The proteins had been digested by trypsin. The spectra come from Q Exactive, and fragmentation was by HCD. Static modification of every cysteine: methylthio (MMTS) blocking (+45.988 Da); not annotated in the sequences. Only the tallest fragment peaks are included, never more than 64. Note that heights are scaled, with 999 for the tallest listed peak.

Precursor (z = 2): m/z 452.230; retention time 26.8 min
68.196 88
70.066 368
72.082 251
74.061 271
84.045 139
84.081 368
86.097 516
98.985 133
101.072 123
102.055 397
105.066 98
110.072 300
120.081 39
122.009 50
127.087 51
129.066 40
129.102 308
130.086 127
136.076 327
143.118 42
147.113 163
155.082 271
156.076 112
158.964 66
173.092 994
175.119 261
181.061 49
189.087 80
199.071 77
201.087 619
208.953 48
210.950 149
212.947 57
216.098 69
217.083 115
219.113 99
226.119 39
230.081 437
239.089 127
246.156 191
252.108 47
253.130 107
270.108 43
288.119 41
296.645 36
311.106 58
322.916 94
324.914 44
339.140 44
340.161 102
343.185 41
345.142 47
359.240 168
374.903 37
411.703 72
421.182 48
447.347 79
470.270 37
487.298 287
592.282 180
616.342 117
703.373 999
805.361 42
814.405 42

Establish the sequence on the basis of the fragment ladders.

Precursor at m/z 452.230 and 2+, hence neutral mass 902.445 Da.

y series | from C-terminus | start H2O + H+ (19.018):
y1 175.119: +156.101 = R
y2 246.156: +71.037 = A
y3 359.240: +113.084 = L/I
y4 487.298: +128.058 = Q
y5 616.342: +129.044 = E
y6 703.373: +87.031 = S
MH+ exceeds the last y ion by 200.08, corresponding to a gap that may be A + E (this step gives no order)

b ladder (N-terminus first), start = proton (1.007):
b2 201.087: +200.080 = a gap that may be A + E (this step gives no order)
b3 288.119: +87.032 = S

What the steps support is <200.080>SEQLAR; they leave the rest open. Leu and Ile weigh the same, so both are written L.

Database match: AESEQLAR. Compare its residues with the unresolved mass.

Gap 200.080 -> AE (200.080)
The whole peptide comes to 902.446 Da, against 902.445 measured.

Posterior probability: 0.99
Peak annotations: imm(E-H2O) (84.045), imm(L/I) (86.097), imm(Q) (101.072), imm(E) (102.055), a2+ (173.092), y1+ (175.119), int ES-CO (189.087), int ES-H2O (199.071), b2+ (201.087), int ES (217.083), y2+ (246.156), b3-H2O+ (270.108), b3+ (288.119), y6-H2O++ (343.185), int SEQ (345.142), y3+ (359.240), y4-NH3+ (470.270), y4+ (487.298), y5+ (616.342), y6+ (703.373), y7-H2O+ (814.405)